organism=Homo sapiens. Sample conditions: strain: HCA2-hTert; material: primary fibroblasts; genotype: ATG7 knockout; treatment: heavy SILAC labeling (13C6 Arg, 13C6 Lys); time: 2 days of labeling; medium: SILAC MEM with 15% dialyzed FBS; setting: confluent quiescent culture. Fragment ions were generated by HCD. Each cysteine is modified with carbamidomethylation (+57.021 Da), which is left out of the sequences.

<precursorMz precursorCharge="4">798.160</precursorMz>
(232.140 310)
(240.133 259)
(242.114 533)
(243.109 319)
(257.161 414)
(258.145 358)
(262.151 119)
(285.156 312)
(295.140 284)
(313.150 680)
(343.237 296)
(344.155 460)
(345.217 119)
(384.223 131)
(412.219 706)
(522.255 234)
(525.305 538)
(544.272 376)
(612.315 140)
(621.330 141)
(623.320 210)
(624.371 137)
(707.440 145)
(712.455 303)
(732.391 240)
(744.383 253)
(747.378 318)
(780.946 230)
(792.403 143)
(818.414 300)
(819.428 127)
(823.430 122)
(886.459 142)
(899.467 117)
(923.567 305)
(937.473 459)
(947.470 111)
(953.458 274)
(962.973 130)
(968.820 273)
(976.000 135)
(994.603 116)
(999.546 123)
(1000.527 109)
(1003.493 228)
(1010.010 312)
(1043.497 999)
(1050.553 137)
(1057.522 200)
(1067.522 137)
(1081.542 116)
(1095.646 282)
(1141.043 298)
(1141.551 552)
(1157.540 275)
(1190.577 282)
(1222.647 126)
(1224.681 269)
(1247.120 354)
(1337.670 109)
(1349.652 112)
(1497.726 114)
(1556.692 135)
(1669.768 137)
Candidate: GNIPGSAVLVFDIHVIDFHNPSDSISITSH via the M+1 peak
Certainty: highly likely
Calculated mass: 3187.5938 Da
Matched intensity: 57%
Backbone bonds with an ion: 15 of 29
Measured neutral mass: 3188.611 Da (M+1 peak)
Peak labels: 243.109 y2 | 344.155 y3 | 544.272 y5 | 744.383 y7 | 1043.497 y10 | 522.255 y10^2+ | 1157.540 y11 | 1556.692 y14 | 1669.768 y15 | 953.458 y17^2+ | 1010.010 y18^2+ | 1067.522 y19^2+ | 1141.043 y20^2+ | 1190.577 y21^2+ | 1247.120 y22^2+ | 968.820 y27^3+ | 285.156 b3 | 257.161 a3 | 240.133 int(SAV-H2O) | 242.114 int(PGS) | 258.145 int(SAV) | 313.150 int(PGSA) | 412.219 int(PGSAV) | 525.305 int(PGSAVL) | 1141.551 y20^2+ isotope